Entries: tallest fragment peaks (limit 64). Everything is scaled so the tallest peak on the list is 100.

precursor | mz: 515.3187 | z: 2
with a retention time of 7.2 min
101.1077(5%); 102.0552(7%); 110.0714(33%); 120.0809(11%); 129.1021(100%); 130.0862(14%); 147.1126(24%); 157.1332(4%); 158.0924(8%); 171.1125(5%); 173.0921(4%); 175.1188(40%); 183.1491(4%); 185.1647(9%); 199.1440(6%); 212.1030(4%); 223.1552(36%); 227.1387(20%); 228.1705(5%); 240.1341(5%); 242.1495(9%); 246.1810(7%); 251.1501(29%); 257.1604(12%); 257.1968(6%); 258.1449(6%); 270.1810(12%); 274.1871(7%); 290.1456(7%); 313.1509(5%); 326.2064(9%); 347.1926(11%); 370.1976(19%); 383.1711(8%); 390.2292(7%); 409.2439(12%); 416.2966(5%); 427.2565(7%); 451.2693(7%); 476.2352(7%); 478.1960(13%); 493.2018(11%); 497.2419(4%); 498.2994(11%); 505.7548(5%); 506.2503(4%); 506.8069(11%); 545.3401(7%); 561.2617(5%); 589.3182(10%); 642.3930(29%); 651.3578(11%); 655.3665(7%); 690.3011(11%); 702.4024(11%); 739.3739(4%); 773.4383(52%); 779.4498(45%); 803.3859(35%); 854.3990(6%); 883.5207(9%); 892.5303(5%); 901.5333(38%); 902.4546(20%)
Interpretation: KKALIEAEK (prob. 0.99)
Mods: none
Error: -0.1 ppm
Matched intensity: 36%
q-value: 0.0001
Stretches of unproven order: A7-E8
Fragment assignments:
y1-H2O 129.10
y7 773.44
y8 901.53
y1 147.11
y1-NH3 130.09
y6 702.40
y3 347.19
p-NH3 2+ 506.81
y5 589.32
b8 883.52
internal ALIE 427.26
y8 2+ 451.27
y4 476.24
E immonium 102.06
b2 257.20
y2-H2O 258.14
a1 101.11
Further peaks fit a co-eluting peptide: KVIEEEQR [z=2] - y1 175.12, b2 228.17, y4 561.26, y5 690.30, y6 803.39, y7 902.45

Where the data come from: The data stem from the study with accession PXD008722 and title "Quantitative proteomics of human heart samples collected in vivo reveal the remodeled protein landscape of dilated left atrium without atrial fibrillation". The sample was taken from Homo sapiens. Recorded for this sample: material: right atrium biopsy; clinical group: mitral valve regurgitation; fraction: 4. Protease used: trypsin. Recorded with HCD fragmentation (instrument: Q Exactive).